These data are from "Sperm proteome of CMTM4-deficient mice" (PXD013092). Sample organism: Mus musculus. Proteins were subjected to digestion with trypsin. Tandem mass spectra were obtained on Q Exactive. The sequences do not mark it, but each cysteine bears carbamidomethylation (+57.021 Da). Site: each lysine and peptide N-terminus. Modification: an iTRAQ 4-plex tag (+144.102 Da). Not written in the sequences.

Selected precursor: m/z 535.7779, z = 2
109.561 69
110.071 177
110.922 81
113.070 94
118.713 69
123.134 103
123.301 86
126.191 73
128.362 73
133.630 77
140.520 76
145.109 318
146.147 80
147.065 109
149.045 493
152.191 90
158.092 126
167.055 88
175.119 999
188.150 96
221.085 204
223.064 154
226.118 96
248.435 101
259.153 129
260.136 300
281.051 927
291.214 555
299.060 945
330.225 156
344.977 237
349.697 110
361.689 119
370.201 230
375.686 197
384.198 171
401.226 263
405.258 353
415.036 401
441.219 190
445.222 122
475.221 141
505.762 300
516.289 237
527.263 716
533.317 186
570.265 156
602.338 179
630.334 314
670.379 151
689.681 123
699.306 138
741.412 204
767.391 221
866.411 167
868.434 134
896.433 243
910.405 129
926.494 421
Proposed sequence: AREEHER
Est. probability: 98%
Elemental formula: C40[13C]3H71N16[15N]O15; Calculated mass: 1069.5387 Da; Error: +2.4 ppm; Share of listed intensity explained: 32%; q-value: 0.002; Taxon: Mus musculus; Observed mass: 1069.541 Da; Residues the ladder does not order: A1-R2
Peak labels:
mz,ion
175.119,y1
441.219,y3
570.265,y4
699.306,y5
630.334,b4
767.391,b5
384.198,b5++
896.433,b6
158.092,y1-NH3
375.686,b5-NH3++
188.150,a1
602.338,a4
868.434,a6
527.263,p-NH3++
110.071,imm H
145.109,tag ion